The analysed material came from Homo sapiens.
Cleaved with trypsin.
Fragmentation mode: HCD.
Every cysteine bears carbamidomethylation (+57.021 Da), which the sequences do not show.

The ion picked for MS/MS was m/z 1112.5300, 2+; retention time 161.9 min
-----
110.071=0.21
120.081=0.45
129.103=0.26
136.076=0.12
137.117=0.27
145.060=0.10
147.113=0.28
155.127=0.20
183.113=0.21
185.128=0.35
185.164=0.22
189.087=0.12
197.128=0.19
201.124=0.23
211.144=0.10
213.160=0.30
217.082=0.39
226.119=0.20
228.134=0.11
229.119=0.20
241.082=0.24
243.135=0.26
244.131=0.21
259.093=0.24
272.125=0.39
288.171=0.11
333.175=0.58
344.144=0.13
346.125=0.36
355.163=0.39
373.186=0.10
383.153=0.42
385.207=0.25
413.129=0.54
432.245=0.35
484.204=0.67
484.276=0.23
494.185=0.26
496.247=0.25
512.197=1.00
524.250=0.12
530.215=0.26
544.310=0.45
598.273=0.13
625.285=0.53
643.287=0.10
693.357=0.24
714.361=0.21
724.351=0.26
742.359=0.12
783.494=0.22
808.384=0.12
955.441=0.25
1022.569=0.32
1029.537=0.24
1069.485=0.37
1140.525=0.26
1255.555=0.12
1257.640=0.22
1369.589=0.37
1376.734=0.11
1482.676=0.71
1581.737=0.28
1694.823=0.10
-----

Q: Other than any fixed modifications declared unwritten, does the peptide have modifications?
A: Yes. Modification entry: deamidation on N3.

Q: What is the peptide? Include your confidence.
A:
- EEN(+0.98)GVLVLNDANFDNFVADK (confident, 99%)

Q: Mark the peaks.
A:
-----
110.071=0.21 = none
120.081=0.45 = F immonium
129.103=0.26 = y1-H2O
136.076=0.12 = none
137.117=0.27 = none
145.060=0.10 = none
147.113=0.28 = y1
155.127=0.20 = none
183.113=0.21 = none
185.128=0.35 = none
185.164=0.22 = int VL-CO
189.087=0.12 = none
197.128=0.19 = none
201.124=0.23 = none
211.144=0.10 = none
213.160=0.30 = int VL
217.082=0.39 = none
226.119=0.20 = none
228.134=0.11 = int LN
229.119=0.20 = none
241.082=0.24 = b2-H2O
243.135=0.26 = none
244.131=0.21 = y2-H2O
259.093=0.24 = b2
272.125=0.39 = int N(+0.98)GV
288.171=0.11 = none
333.175=0.58 = y3
344.144=0.13 = none
346.125=0.36 = a3
355.163=0.39 = none
373.186=0.10 = none
383.153=0.42 = none
385.207=0.25 = int N(+0.98)GVL
413.129=0.54 = b4-H2O
432.245=0.35 = y4
484.204=0.67 = none
484.276=0.23 = none
494.185=0.26 = none
496.247=0.25 = none
512.197=1.00 = b5-H2O
524.250=0.12 = none
530.215=0.26 = b5
544.310=0.45 = none
598.273=0.13 = none
625.285=0.53 = b6-H2O
643.287=0.10 = b6
693.357=0.24 = y6
714.361=0.21 = a7
724.351=0.26 = b7-H2O
742.359=0.12 = b7
783.494=0.22 = none
808.384=0.12 = y7
955.441=0.25 = y8
1022.569=0.32 = none
1029.537=0.24 = none
1069.485=0.37 = y9
1140.525=0.26 = y10
1255.555=0.12 = y11
1257.640=0.22 = none
1369.589=0.37 = y12
1376.734=0.11 = none
1482.676=0.71 = y13
1581.737=0.28 = y14
1694.823=0.10 = y15
-----

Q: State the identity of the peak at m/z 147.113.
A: The peak at m/z 147.113 is y1: the last residue (K), charge 1+.

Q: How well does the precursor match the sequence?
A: The m/z calculates to 1112.5239, so the error is +5.5 ppm.